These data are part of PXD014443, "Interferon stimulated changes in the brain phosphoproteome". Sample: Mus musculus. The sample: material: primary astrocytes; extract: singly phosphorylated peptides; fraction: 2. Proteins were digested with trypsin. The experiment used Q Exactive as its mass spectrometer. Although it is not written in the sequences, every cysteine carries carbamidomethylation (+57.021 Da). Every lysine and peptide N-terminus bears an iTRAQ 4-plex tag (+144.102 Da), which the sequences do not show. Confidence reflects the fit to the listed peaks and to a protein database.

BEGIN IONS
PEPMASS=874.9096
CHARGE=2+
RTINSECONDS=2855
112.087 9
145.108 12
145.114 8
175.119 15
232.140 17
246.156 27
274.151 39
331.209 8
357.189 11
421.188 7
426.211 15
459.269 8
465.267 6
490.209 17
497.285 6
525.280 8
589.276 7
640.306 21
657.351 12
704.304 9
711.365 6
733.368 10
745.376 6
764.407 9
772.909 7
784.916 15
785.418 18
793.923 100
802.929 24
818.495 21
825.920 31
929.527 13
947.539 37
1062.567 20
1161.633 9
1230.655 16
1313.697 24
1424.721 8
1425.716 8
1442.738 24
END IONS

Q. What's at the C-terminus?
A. R, that is, arginine.

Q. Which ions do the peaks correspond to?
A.
y1+ +R: 175.12
y2+ +G: 232.14
y3+ +V: 331.21
y4+ +Q: 459.27
y6+ +SK: 818.50
y7+ +E: 947.54
y8+ +D: 1062.57
y9+ +V: 1161.63
b1+ +E: 274.15
b2+ +M[Oxidation]: 421.19
y7-H2O+: 929.53
y7-H2O++: 465.27
y10-H3PO4+: 1230.66
b2-CH4SO+: 357.19
b3-H3PO4+: 490.21
b4-H3PO4+: 589.28
b5-H3PO4+: 704.30
a1+: 246.16
p-H3PO4++: 825.92
R-NH3 immonium: 112.09
intact tag: 145.11

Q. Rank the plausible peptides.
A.
1. EM[Oxidation]S[Phospho]VDESKQVGR (confident, 99%)

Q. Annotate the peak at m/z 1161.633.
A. Peak m/z 1161.633 -> y9+: the last 9 residues (VDESKQVGR), charge 1+.

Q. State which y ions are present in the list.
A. y1, y2, y3, y4, y6, y7, y8 and y9.

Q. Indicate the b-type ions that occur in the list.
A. b1 and b2.